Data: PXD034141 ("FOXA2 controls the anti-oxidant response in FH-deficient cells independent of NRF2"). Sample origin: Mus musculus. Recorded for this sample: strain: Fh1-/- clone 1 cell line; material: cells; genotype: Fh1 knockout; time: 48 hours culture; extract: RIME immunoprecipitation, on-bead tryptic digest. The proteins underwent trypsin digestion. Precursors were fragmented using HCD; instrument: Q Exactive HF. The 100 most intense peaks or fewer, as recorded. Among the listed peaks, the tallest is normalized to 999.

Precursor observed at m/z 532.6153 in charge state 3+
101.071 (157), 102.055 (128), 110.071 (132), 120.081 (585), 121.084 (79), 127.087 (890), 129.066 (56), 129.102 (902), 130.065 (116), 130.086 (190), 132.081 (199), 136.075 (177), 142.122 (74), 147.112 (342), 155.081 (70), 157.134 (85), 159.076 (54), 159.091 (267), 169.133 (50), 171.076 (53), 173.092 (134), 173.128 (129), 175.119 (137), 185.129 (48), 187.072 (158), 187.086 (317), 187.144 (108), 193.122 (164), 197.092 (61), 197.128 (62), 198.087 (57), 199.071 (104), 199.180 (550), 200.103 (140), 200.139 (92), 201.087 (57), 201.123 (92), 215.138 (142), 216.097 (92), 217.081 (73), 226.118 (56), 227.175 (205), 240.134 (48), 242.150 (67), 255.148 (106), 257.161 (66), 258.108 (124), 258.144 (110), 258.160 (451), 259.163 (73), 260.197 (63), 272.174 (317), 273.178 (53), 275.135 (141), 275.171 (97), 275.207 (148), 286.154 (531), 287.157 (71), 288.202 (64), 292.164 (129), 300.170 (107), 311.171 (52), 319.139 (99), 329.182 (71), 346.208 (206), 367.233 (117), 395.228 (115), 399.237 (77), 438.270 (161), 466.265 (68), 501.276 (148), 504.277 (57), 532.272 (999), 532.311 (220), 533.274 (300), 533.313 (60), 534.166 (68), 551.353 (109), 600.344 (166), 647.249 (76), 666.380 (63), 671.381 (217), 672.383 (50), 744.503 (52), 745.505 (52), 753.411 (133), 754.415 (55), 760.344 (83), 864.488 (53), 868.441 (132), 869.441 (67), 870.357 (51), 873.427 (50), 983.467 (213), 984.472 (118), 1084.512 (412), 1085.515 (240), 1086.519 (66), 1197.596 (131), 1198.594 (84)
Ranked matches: {"VWILTDDSDIYKK": "almost certain, 99%"}
PTMs: none
Chemical formula: C74H114N16O23
Precursor mass error: -0.1 ppm
Share of listed intensity explained: 33%
Bond coverage: 11 of 12
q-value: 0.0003
From protein: WD repeat-containing protein 75 (Wdr75, Q3U821)
Protein positions: 471-483
Protein's organism: Mus musculus
Measured neutral mass: 1594.824 Da
Residues whose order the peaks leave open: V1-W2
Fragment annotation: y1-H2O 129.102, y1-NH3 130.086, Imm-Y 136.075, y1 147.112, Imm-W 159.091, a2 258.160, a2 isotope 259.163, y2 275.207, b2 286.154, b2 isotope 287.157, b3 399.237, y3 438.270, y4 551.353, y5 666.380, y6 753.411, y6 isotope 754.415, y7 868.441, y7 isotope 869.441, y8 983.467, y8 isotope 984.472, y9 1084.512, y9 isotope 1085.515, y9 2nd isotope 1086.519, y10 1197.596, y10 isotope 1198.594